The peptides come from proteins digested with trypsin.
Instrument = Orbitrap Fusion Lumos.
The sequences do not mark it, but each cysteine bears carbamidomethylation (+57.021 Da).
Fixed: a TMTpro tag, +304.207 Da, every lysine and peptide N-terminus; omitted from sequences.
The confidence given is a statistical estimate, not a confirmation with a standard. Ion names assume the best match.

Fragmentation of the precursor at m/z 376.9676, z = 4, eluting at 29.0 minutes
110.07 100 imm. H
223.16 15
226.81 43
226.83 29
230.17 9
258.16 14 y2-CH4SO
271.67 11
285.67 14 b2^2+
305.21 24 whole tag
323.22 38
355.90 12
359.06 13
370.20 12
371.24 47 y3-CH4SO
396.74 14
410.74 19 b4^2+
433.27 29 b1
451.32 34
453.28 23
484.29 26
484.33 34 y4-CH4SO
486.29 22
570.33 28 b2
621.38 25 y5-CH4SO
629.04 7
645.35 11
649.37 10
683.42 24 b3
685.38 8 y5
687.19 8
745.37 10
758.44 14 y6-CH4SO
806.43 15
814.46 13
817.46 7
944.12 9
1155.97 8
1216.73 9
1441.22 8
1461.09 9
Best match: QHIHHLIM[Oxidation]R, 0.95
PTMs: oxidation on M8; Chemical formula: C60[13C]7H110N20[15N]2O15S; Error: -0.3 ppm; Matched intensity: 47%; Bonds covered: 4 of 8; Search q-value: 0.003; Observed mass: 1503.841 Da; Residues the ladder does not order: H5-R9